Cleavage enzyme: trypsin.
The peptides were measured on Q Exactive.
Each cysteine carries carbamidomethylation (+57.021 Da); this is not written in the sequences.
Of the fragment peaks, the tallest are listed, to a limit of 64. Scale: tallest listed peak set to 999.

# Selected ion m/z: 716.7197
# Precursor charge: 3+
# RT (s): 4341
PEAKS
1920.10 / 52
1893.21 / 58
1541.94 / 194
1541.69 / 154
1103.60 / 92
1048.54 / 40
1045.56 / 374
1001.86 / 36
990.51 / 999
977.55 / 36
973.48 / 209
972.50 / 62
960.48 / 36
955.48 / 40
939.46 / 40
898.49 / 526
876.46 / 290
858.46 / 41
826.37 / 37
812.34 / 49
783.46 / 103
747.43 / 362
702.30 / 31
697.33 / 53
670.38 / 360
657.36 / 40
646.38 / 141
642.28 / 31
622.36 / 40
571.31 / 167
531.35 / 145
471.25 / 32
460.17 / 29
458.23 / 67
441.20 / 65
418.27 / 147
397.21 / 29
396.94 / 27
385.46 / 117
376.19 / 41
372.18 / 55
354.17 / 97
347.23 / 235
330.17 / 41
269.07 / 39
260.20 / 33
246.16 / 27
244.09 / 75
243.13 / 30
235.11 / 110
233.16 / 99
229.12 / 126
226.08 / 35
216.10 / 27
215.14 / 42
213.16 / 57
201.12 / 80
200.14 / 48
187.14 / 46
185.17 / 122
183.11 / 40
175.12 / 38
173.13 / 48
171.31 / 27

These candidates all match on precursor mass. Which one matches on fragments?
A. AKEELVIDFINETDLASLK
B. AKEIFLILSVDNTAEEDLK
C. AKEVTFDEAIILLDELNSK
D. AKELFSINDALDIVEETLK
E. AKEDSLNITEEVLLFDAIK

Choice A, AKEELVIDFINETDLASLK.

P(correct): 0.99
Matched peaks: b2-NH3 (183.11) | LV-CO internal (185.17) | b2 (200.14) | y4-NH3^2+ (201.12) | LV internal (213.16) | EL-CO internal (215.14) | NE-CO internal (216.10) | NE-H2O internal (226.08) | ID internal (229.12) | EL internal (243.13) | NE internal (244.09) | y2 (260.20) | TDL internal (330.17) | y3 (347.23) | EEL-H2O internal (354.17) | EEL internal (372.18) | IDF internal (376.19) | y4 (418.27) | b4-NH3 (441.20) | b4 (458.23) | NETD internal (460.17) | EELV internal (471.25) | y5 (531.35) | b5 (571.31) | y6 (646.38) | b6 (670.38) | y7 (747.43) | b7 (783.46) | y8-H2O (858.46) | y8 (876.46) | b8 (898.49) | y9-H2O (972.50) | y9-NH3 (973.48) | y9 (990.51) | b9 (1045.56) | y10 (1103.60)